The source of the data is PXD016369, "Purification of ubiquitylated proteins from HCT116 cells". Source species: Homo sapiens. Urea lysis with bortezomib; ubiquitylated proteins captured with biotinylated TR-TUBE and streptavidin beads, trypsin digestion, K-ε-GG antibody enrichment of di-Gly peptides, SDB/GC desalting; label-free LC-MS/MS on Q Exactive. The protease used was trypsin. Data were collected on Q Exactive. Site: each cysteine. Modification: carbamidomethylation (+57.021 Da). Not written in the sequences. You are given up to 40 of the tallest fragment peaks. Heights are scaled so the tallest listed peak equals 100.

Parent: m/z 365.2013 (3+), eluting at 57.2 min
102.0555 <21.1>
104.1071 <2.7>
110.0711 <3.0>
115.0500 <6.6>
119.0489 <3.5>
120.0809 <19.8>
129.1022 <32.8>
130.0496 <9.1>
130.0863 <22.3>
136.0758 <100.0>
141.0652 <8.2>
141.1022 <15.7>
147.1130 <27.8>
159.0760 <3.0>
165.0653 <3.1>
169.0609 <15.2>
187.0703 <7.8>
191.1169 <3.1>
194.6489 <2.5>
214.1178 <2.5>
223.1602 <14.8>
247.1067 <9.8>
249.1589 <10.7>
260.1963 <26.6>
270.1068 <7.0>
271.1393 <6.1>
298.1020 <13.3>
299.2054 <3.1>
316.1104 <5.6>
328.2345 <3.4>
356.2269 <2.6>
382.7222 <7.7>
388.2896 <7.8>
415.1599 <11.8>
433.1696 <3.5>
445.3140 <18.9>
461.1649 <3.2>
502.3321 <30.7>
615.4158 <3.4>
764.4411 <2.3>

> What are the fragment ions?
102.06: a1
129.10: y1-H2O
130.09: y1-NH3
136.08: imm. Y
147.11: y1
159.08: a2
169.06: b2-H2O
187.07: b2
260.20: y2
298.10: b3-H2O
316.11: b3
328.23: internal IK(gg)-CO
356.23: internal IK(gg)
461.16: b4-H2O
502.33: y3
615.42: y4

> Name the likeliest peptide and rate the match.
#1 EGEYIK(gg)LK, 99%